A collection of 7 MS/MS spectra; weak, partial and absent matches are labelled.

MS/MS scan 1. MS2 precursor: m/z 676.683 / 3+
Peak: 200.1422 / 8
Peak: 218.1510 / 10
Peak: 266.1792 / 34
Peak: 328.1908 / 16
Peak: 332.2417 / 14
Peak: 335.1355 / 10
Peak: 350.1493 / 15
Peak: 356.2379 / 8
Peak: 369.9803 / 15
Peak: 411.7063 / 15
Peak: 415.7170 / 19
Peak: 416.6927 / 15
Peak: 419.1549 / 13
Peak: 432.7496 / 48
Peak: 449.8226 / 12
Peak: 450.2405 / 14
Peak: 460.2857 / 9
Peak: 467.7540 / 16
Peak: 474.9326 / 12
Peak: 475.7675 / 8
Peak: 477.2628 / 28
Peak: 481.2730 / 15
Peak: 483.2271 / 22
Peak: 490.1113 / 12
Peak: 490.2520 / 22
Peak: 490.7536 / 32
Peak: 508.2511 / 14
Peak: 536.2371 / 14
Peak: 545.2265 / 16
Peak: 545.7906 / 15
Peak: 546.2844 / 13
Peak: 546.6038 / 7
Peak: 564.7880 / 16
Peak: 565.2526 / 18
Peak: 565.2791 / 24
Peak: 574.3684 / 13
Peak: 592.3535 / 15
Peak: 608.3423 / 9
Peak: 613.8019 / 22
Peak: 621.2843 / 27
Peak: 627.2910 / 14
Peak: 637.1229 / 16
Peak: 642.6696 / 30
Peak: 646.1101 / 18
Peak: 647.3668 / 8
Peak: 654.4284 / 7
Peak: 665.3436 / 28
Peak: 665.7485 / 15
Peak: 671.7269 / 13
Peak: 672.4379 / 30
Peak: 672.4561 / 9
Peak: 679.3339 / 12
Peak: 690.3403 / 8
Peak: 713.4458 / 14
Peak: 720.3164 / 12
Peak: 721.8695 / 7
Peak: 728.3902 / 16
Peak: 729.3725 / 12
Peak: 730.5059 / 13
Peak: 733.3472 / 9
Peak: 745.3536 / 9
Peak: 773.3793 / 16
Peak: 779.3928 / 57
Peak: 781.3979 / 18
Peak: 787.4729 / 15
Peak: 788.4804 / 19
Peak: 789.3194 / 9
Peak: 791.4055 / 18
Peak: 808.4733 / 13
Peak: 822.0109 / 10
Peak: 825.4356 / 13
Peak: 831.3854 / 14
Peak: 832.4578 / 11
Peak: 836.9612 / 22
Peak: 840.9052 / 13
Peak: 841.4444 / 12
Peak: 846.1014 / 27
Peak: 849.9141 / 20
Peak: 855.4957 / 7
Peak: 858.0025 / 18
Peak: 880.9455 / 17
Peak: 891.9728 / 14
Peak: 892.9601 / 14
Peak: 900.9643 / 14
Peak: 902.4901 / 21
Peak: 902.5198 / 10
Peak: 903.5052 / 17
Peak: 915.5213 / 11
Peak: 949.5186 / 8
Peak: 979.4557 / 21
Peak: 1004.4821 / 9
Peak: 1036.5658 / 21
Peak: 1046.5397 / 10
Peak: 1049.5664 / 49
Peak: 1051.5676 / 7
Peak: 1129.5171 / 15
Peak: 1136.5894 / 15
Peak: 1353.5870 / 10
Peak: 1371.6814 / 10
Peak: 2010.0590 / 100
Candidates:
- NIKHN[Deamidated]GNISFDDVIEIAK	medium, 80%
- NIKHNGN[Deamidated]ISFDDVIEIAK	very low, 5%
Same sequence; the site is what is uncertain.
Labelled peaks for the first candidate: 218.15 y2, 460.29 y4, 672.44 y6, 787.47 y7, 902.49 y8, 1049.57 y9, 1136.59 y10, 900.96 y16²⁺, 356.24 b3, 665.34 b6, 779.39 b7, 490.25 b9²⁺, 654.43 y6-H2O, 891.97 y16-H2O²⁺, 840.91 b15-NH3²⁺, 200.14 a2

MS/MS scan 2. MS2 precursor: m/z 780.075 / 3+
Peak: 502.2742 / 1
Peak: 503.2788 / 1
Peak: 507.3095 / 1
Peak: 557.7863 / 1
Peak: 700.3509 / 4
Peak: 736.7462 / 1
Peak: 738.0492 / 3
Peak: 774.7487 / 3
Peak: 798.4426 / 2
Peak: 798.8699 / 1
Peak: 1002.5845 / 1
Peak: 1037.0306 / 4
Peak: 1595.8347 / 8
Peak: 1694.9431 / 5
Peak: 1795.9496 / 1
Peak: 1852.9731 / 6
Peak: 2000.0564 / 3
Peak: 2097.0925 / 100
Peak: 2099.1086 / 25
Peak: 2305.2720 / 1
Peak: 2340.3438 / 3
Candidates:
- LQPFGTVPAVVDGDYKIFESR	fairly high, 90%
Labelled peaks: 557.79 y9²⁺, 1595.83 y14, 1795.95 y16, 1852.97 y17, 2000.06 y18, 2097.09 y19, 502.27 internal PFGTV

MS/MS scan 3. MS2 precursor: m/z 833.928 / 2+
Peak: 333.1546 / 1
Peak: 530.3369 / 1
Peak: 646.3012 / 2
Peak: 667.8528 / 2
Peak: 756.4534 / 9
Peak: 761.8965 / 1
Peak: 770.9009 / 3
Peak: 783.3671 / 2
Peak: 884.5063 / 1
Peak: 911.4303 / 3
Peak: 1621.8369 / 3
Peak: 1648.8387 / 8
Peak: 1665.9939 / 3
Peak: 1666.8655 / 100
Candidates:
- [Carbamidomethyl]-FQGQQHQPEQVRK	very low, 35%
Labelled peaks: 530.34 y4, 756.45 y6, 884.51 y7, 667.85 y11²⁺, 333.15 b2, 646.30 b5, 783.37 b6, 911.43 b7

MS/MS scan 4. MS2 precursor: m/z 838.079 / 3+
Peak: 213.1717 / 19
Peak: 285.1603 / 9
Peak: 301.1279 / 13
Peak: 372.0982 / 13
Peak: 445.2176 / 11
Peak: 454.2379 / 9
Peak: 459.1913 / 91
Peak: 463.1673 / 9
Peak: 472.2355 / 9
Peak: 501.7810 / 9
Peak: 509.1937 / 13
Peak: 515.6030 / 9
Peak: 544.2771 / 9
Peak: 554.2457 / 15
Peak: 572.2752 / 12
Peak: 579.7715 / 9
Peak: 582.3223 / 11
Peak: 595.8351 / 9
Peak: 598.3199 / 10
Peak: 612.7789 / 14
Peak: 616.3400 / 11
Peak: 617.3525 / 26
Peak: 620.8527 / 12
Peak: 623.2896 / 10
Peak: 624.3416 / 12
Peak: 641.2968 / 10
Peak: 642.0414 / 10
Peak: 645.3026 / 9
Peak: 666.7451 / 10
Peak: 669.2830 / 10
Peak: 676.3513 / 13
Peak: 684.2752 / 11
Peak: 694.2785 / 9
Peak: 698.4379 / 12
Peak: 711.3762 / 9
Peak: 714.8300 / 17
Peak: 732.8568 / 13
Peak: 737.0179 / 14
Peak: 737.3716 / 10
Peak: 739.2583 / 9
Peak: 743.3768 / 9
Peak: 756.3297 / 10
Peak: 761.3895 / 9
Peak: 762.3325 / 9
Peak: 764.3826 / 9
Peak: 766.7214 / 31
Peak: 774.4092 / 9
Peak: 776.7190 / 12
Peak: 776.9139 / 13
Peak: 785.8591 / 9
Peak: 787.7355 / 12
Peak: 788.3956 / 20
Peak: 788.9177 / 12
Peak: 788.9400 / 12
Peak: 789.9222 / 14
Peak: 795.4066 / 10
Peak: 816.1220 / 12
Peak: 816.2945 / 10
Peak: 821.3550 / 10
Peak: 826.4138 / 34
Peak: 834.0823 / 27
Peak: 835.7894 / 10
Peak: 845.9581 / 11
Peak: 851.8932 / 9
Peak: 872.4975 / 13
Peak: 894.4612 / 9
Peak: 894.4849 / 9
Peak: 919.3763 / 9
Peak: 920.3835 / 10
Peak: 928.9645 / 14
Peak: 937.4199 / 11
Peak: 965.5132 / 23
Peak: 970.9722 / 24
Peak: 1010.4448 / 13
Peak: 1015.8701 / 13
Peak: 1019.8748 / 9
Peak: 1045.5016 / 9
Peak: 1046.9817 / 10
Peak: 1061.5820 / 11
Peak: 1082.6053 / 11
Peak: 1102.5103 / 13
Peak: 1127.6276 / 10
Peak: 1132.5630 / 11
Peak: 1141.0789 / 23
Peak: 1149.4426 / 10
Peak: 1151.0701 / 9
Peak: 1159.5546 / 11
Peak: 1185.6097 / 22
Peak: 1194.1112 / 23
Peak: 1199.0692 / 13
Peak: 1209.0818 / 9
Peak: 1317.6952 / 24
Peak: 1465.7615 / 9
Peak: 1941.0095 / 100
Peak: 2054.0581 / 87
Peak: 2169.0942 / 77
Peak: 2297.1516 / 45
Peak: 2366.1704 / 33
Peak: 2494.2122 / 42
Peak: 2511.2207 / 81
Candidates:
- [Carbamidomethyl]-ASQDISNYLNWYQQKPDGTVK	very low, 30%
Labelled peaks: 616.34 y6, 872.50 y8, 582.32 y10²⁺, 788.92 y13²⁺, 2054.06 y17, 2169.09 y18, 2297.15 y19, 459.19 b4, 572.28 b5, 598.32 y6-H2O, 2366.17 y20-H2O, 641.30 b6-H2O, 756.33 b7-NH3, 544.28 a5

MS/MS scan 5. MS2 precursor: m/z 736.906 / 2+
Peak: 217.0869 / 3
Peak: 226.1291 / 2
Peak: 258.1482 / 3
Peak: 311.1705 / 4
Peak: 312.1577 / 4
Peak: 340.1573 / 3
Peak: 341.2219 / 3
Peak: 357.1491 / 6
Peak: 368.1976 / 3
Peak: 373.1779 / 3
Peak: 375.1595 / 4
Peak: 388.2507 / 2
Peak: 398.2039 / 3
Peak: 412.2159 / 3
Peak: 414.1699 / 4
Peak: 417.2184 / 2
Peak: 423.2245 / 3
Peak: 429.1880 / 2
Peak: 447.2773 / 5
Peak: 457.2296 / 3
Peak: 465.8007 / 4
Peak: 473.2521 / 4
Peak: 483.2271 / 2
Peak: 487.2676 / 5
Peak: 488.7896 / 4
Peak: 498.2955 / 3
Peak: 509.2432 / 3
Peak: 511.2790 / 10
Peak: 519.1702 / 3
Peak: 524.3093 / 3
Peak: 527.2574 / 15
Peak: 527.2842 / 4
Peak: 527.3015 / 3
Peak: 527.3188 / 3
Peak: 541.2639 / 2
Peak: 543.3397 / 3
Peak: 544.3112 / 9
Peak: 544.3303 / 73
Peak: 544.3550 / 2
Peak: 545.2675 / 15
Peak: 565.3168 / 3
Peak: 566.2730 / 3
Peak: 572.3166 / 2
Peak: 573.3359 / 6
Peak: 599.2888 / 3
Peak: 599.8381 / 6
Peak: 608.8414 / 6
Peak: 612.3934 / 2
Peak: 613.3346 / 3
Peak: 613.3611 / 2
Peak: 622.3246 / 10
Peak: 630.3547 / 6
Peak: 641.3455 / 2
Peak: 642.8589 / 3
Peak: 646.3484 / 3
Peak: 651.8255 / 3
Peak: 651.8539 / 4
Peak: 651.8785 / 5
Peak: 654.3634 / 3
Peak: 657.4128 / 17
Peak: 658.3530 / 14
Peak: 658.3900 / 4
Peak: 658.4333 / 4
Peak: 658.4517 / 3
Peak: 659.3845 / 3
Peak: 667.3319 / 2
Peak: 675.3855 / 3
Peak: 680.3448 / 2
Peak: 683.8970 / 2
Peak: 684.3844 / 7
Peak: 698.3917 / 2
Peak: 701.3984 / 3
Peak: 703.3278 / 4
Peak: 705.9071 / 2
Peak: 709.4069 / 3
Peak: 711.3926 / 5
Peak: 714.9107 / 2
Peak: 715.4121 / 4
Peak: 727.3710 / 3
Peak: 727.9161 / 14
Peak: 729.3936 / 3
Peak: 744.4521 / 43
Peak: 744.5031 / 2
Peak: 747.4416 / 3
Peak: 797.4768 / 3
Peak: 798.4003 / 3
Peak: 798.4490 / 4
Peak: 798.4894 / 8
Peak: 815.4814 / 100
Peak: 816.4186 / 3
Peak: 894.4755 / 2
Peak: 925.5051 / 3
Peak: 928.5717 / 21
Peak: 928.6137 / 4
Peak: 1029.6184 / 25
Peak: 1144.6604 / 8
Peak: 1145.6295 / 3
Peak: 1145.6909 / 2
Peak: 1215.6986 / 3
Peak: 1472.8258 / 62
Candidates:
- GLSADTIASLPSK[Carbamidomethyl]R	medium, 70%
Labelled peaks: 447.28 y3, 544.33 y4, 657.41 y5, 744.45 y6, 815.48 y7, 928.57 y8, 1029.62 y9, 1144.66 y10, 1215.70 y11, 651.85 y12²⁺, 258.15 b3, 545.27 b6, 658.35 b7, 729.39 b8, 816.42 b9, 527.30 y4-NH3, 797.48 y7-H2O, 798.45 y7-NH3, 599.84 y11-NH3²⁺, 642.86 y12-H2O²⁺, 311.17 b4-H2O, 527.26 b6-H2O, 798.40 b9-H2O, 641.35 b13-NH3²⁺, 630.35 a7, 727.92 parent-H2O²⁺, 1472.83 parent

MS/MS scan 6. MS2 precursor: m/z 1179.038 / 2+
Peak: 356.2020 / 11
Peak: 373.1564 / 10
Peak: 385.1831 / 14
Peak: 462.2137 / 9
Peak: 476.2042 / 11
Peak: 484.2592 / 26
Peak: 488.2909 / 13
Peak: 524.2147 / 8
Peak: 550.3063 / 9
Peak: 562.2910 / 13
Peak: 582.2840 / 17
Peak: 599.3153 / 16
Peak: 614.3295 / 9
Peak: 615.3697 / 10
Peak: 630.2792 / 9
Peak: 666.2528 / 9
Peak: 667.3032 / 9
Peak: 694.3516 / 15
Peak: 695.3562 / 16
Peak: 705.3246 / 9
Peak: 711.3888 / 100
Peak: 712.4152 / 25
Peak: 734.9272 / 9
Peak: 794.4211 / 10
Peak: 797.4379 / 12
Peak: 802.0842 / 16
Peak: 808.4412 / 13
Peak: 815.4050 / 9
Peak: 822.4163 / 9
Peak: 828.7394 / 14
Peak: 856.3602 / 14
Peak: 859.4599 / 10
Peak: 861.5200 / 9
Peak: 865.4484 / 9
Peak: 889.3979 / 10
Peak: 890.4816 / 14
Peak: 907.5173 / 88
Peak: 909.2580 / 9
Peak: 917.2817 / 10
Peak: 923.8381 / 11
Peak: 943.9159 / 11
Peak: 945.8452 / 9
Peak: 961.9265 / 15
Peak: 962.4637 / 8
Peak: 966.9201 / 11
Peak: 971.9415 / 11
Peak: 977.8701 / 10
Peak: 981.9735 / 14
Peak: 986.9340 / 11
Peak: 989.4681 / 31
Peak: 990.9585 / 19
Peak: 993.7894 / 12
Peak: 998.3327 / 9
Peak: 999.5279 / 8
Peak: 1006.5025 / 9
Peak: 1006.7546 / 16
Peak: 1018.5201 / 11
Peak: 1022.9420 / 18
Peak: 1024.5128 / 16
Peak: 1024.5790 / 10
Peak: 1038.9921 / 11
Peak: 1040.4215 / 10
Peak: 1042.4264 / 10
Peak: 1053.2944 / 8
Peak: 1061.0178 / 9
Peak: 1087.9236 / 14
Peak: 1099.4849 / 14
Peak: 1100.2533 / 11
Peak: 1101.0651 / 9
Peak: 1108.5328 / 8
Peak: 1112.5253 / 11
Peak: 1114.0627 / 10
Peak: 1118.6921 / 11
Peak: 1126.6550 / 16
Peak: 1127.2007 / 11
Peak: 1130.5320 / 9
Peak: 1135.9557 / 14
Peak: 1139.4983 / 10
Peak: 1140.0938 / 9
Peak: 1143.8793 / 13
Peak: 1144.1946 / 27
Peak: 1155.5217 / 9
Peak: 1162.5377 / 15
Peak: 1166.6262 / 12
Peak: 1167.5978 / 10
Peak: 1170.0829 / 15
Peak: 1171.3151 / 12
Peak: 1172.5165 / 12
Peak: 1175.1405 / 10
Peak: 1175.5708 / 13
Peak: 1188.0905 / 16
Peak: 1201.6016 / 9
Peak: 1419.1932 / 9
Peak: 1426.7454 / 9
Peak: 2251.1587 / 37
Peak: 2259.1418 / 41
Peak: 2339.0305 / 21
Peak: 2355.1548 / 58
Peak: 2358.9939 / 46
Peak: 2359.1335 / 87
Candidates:
- GAQQVNLPVPEGC[Carbamidomethyl]TDPVAENFD	low, 60%
Labelled peaks: 524.21 y4, 385.18 b4, 484.26 b5, 711.39 b7, 808.44 b8, 907.52 b9, 694.35 b7-NH3, 890.48 b9-NH3

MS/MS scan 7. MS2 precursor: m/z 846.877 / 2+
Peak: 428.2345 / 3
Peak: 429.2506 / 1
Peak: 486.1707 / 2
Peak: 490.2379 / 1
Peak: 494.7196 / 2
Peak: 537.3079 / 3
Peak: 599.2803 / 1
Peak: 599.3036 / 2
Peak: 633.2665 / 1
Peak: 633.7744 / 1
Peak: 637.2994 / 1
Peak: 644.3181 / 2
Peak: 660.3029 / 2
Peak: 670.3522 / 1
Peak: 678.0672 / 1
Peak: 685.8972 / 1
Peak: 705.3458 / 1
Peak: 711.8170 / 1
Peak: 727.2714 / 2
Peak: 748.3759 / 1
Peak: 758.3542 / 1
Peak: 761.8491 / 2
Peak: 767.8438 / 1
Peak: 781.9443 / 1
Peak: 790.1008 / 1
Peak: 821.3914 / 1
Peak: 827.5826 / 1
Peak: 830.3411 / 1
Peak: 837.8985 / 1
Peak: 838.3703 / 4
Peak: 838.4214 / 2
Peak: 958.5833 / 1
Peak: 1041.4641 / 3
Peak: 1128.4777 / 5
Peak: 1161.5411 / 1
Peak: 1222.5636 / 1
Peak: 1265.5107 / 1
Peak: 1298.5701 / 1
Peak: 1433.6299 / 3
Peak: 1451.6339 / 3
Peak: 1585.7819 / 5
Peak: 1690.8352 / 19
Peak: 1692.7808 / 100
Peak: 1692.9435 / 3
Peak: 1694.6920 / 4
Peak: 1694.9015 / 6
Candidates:
- [Carbamidomethyl]-LAWHSAGTFDC[Carbamidomethyl]QSR	very low, 30%
Labelled peaks: 1128.48 y10, 1265.51 y11, 633.27 y11²⁺, 1451.63 y12, 428.23 b3, 1433.63 y12-H2O, 705.35 b6-H2O, 838.37 parent-NH3²⁺

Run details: Sample: Arabidopsis thaliana. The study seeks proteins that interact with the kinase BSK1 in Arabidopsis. Recorded for this sample: material: seedlings; time: 10 days; extract: anti-GFP immunoprecipitation. Digested with trypsin. Precursors were fragmented using CID; instrument: timsTOF Pro.